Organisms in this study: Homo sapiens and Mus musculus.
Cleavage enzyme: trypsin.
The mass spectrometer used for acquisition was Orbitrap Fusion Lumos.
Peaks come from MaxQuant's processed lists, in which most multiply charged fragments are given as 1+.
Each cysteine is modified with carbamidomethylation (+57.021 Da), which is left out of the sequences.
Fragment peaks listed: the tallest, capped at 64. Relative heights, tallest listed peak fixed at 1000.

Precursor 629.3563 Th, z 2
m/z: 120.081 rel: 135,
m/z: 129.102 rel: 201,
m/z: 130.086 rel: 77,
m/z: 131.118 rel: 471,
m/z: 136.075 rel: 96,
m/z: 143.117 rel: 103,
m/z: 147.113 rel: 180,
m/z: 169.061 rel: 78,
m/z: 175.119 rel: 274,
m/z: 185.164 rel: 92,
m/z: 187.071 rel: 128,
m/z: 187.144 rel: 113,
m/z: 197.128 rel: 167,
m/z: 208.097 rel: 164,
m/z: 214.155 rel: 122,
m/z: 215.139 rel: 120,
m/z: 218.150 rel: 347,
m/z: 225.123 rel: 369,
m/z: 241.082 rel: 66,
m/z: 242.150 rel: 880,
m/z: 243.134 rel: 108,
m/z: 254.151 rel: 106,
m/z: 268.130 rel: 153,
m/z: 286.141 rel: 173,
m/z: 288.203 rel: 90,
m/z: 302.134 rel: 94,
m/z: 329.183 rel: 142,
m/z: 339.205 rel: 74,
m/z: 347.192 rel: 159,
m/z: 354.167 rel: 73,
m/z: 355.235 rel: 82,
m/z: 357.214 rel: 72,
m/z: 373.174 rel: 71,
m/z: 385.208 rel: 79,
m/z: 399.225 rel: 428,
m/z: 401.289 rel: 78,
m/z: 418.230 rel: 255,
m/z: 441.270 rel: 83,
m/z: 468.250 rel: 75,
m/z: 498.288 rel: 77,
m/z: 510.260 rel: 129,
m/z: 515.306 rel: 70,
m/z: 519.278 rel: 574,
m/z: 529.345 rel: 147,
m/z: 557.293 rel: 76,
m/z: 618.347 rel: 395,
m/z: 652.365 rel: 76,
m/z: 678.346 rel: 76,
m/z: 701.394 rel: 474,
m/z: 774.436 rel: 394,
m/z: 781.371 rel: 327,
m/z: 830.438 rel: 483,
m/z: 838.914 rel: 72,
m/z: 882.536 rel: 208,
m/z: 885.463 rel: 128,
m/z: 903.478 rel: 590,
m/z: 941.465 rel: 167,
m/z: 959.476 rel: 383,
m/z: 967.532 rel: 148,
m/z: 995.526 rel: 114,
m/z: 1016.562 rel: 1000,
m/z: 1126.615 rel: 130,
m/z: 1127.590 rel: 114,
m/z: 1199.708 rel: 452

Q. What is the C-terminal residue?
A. K, that is, lysine.

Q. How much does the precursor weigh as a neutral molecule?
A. From (m/z − 1.00728) × 2 we get 1256.698 Da.

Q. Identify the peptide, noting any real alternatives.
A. LQLEK(fo)VTAEAK
Assignment confidence: 90%

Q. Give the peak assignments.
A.
y1 147.113
y2 218.150
y3 347.192
y4 418.230
y5 519.278
y6 618.347
y7 774.436
y8 903.478
y9 1016.562
b2 242.150
b3 355.235
y1-H2O 129.102
y1-NH3 130.086
y3-H2O 329.183
y8-H2O 885.463
y10-H2O 1126.615
y10-NH3 1127.590
b2-NH3 225.123
a2 214.155
LE-CO internal 215.139
LE internal 243.134
EK(fo)-H2O internal 268.130
EK(fo) internal 286.141
TAE internal 302.134
K(fo)VT-H2O internal 339.205
K(fo)VT internal 357.214
TAEA internal 373.174
EK(fo)V internal 385.208
LEK(fo) internal 399.225

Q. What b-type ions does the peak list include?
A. b2 and b3.

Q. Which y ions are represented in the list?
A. y1, y2, y3, y4, y5, y6, y7, y8 and y9.